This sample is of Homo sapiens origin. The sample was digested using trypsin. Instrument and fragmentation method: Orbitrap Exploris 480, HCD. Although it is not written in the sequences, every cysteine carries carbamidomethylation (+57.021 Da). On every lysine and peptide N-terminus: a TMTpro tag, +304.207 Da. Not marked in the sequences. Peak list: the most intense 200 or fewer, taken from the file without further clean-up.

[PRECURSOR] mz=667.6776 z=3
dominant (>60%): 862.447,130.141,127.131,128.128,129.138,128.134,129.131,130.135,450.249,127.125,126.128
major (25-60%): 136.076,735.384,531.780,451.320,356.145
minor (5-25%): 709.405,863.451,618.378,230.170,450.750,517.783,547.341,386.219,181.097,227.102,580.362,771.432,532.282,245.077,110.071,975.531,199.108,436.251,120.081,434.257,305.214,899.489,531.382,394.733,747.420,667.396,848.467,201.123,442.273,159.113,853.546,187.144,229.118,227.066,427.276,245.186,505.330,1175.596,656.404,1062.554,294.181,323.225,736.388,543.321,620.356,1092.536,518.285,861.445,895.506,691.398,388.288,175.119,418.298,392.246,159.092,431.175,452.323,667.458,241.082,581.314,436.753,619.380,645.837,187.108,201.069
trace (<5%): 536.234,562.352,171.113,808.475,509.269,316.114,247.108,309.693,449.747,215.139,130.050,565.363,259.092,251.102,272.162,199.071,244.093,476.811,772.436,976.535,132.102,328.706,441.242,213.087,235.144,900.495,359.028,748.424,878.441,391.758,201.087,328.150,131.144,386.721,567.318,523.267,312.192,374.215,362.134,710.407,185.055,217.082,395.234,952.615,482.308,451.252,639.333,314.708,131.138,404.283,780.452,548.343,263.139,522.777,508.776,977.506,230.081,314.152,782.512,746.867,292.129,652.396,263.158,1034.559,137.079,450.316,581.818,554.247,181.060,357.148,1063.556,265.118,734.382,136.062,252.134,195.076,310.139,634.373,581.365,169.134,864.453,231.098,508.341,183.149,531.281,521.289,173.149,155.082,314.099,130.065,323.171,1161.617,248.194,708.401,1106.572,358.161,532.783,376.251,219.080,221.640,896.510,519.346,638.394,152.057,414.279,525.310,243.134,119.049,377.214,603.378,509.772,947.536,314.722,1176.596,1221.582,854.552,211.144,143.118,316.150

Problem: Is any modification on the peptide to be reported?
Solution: The answer is no.

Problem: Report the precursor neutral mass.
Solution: 2000.011 Da, i.e. (m/z − 1.00728) × 3.

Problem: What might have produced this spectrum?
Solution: HTLDQYVESDYTLL [confident]

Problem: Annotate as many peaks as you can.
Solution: 130.141 (reporter); 127.131 (reporter); 128.128 (reporter); 129.138 (reporter); 128.134 (reporter); 129.131 (reporter); 130.135 (reporter); 450.249 (b5++); 127.125 (reporter); 126.128 (reporter); 136.076 (imm(Y)); 531.780 (b6++); 450.750 (b5++ iso1); 386.219 (b4++); 771.432 (b4); 532.282 (b6++ iso1); 110.071 (imm(H)); 305.214 (whole tag); 899.489 (b5); 442.273 (b1); 245.186 (y2); 656.404 (b3); 1062.554 (b6); 543.321 (b2); 431.175 (VESD internal); 581.314 (b7++); 645.837 (b8++); 272.162 (b2++); 772.436 (b4 iso1); 328.706 (b3++); 441.242 (b5-H2O++); 900.495 (b5 iso1); 131.144 (reporter); 386.721 (b4++ iso1); 523.267 (b6-NH3++); 451.252 (b5++ iso2); 131.138 (reporter); 522.777 (b6-H2O++); 746.867 (b10++); 263.158 (b2-H2O++); 1034.559 (a6); 137.079 (imm(Y) iso1); 581.818 (b7++ iso1); 1063.556 (b6 iso1); 1161.617 (b7); 532.783 (b6++ iso2); 221.640 (b1++); 638.394 (b3-H2O); 414.279 (a1); 525.310 (b2-H2O); 377.214 (b4-H2O++); 316.150 (VES internal)